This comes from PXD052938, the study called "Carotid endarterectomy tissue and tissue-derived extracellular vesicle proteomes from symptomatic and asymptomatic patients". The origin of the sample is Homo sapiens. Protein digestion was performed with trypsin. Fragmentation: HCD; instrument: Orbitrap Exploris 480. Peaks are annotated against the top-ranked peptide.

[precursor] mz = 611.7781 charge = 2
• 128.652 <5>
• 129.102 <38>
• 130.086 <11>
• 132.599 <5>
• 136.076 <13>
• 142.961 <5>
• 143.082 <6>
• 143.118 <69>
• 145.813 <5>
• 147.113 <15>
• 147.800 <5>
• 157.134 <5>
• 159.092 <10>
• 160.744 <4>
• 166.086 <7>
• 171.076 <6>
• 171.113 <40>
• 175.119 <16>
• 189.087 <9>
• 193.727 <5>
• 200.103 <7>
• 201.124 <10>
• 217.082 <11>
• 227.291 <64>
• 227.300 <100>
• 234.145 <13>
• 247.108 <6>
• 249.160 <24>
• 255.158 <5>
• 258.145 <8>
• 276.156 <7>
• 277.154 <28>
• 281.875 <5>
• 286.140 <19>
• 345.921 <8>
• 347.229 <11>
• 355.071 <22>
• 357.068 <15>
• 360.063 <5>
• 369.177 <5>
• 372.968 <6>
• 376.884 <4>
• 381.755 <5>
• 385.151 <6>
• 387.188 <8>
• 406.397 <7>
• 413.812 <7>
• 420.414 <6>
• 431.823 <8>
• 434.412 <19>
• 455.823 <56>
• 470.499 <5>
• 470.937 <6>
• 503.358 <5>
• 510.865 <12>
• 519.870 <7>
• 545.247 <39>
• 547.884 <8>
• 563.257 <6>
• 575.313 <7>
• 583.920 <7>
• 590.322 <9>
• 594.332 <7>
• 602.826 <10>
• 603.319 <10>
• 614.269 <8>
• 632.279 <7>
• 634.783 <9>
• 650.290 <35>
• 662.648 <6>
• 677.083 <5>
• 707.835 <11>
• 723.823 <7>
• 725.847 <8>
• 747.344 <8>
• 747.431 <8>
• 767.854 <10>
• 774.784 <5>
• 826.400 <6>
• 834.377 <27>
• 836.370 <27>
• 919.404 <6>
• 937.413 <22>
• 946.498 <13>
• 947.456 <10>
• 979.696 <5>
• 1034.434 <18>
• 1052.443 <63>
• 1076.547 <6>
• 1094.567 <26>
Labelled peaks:
mz,ion
175.119,y1 +R
563.257,y4 +W[+15.9949]GE
650.290,y5 +S
836.370,y6 +W
937.413,y7 +T
1052.443,y8 +D
171.113,b2 +AV
286.140,b3 +D
387.188,b4 +T
919.404,b8
545.247,y4-H2O
632.279,y5-H2O
1034.434,y8-H2O
369.177,b4-H2O
143.118,a2
258.145,a3
159.092,Imm-W
Peptide candidates:
1) AVDTWSW[+15.9949]GER (0.70)
2) none of these (0.30)